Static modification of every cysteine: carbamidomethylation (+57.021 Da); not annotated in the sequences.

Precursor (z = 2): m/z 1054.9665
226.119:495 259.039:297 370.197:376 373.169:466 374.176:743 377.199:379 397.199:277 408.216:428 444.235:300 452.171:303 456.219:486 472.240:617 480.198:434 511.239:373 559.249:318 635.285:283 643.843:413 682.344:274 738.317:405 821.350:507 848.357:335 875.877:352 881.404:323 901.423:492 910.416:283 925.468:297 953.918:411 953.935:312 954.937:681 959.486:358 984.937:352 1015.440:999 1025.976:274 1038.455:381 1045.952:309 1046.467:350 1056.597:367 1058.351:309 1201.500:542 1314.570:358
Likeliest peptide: DSLGVYCIDAYNETMTEK, 90%
Modifications: only the fixed ones
Chemical formula: C89H137N21O34S2
Calculated monoisotopic mass: 2107.9078 Da
Mass error: +5.0 ppm
Share of listed intensity explained: 27%
Bonds covered: 7 of 17
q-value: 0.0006
Source protein: TRPM8 channel-associated factor 1 (TCAF1, Q9Y4C2)
Position in protein: 120-137
Species: Homo sapiens
Residues the ladder does not order: D1-S2, L3-G4, Y6-C7, D9-A10, Y11-M15, T16-K18
Peak assignments: b4 at 373.17, y3 at 377.20, b5 at 472.24, y16^2 at 953.94, y8 at 1015.44, precursor-18^2 at 1045.95, precursor-17^2 at 1046.47, y10 at 1201.50, y11 at 1314.57

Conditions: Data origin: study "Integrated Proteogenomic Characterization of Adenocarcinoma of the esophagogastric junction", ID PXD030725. The sample was obtained from Homo sapiens. Sample details: material: esophagogastric junction tissue. Protease: trypsin. The mass spectrometer used for acquisition was autoflex.